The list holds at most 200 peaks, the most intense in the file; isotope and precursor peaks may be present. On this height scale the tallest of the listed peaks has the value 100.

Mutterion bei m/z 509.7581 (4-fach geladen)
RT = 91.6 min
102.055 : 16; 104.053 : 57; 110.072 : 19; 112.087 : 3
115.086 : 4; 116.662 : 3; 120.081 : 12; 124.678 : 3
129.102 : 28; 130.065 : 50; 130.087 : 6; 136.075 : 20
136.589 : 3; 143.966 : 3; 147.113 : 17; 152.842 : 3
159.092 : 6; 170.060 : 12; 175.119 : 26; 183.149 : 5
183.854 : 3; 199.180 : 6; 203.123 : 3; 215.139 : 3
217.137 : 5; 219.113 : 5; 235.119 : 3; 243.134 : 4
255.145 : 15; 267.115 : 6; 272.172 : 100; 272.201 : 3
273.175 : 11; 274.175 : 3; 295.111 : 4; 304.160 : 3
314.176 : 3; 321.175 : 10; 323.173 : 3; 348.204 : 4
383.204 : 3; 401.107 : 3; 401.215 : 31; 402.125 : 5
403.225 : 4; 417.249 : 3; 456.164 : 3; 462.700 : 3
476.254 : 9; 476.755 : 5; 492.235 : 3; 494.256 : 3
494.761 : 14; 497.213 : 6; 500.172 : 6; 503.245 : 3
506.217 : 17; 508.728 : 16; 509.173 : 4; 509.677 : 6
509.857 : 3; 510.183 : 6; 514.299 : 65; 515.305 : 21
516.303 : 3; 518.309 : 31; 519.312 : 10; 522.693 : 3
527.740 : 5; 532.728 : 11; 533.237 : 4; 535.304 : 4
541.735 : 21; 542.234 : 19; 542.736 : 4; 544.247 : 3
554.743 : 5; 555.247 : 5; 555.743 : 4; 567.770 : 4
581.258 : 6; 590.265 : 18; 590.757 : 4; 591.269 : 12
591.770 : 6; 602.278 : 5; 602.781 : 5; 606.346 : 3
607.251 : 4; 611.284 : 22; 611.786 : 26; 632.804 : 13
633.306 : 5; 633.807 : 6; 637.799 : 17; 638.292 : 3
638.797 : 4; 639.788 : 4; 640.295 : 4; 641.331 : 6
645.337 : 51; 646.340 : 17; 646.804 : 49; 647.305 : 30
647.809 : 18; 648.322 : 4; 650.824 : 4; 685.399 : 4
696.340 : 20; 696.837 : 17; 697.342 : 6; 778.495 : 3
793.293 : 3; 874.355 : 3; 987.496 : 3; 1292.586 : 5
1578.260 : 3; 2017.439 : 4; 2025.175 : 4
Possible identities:
  IPHWERGEESAVMLEPR [firm]
PTMs: none | Molecular formula: C89H138N26O27S | Theoretical neutral mass: 2034.9945 Da | Error: +4.3 ppm | Intensity explained: 54% | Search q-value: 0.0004 | Protein's organism: Mus musculus | Residues the ladder does not order: I1-H3, W4-E8
Identified fragments:
102.06	imm. E
104.05	imm. M
110.07	imm. H
112.09	imm. R-NH3
136.59	y_2++
159.09	imm. W
175.12	y_1
183.15	a_2
215.14	internal-LE-CO
235.12	internal-PH
243.13	internal-LE
255.15	y_2-NH3
272.17	y_2
273.18	y_2 isotope
323.17	y_5++
348.20	b_3
383.20	y_3-H2O
401.22	y_3
503.25	b_8++
514.30	y_4
515.31	y_4 isotope
516.30	y_4 2nd isotope
567.77	b_9++
602.28	b_10-H2O++
602.78	b_10-H2O++ isotope
611.28	b_10++
611.79	b_10++ isotope
637.80	b_11-H2O++
638.29	b_11-NH3++
638.80	b_11-NH3++ isotope
645.34	y_5
646.34	y_5 isotope
646.80	b_11++
647.31	b_11++ isotope
647.81	b_11++ 2nd isotope
696.34	b_12++
696.84	b_12++ isotope
697.34	b_12++ 2nd isotope

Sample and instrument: The sample under study is from Mus musculus. 5 µL CSF denatured in urea/thiourea, reduced with DTT, alkylated with IAA, digested with LysC and trypsin, desalted on C18 StageTips; label-free 270 min nanoLC on 50 cm PepMap C18, Q Exactive top-10 DDA, two technical replicates. Proteins were cut into peptides with trypsin. Acquisition details: instrument Q Exactive, fragmentation HCD.